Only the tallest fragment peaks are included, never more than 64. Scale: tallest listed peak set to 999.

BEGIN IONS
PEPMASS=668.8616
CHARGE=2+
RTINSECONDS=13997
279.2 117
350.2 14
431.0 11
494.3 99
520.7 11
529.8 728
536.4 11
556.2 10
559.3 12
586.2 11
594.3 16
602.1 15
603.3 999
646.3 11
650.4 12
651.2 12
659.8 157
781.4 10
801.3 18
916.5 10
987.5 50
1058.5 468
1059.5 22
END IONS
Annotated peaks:
y2 +FL: 279.2
y3 +A: 350.2
b3 +[TMT6plex]-ISE: 559.3
b6 +IED: 916.5
b7 +A: 987.5
b8 +A: 1058.5
p-H2O(2+): 659.8
b8 iso1: 1059.5
Peptide: [TMT6plex]-ISEIEDAAFL, 99%
Modified residues: a TMT 6/10/11-plex tag on the N-terminus; Bond coverage: 4 of 9; Neutral mass: 1335.709 Da; Specificity: one end was not made by the enzyme; Order not fixed by the main ion series: I1-E3, I4-D6, F9-L10

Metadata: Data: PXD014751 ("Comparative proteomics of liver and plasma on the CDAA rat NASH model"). Organism: Rattus norvegicus. Sample details: strain: Han Wistar (RjHan:WI); time: 12 weeks on diet; diet: CDAA and CSAA animals mixed in one TMT plex. Enzyme used for proteolysis: trypsin. Fragmentation: CID; instrument: Orbitrap Fusion Lumos. Fragment m/z values are accurate only to about 0.5.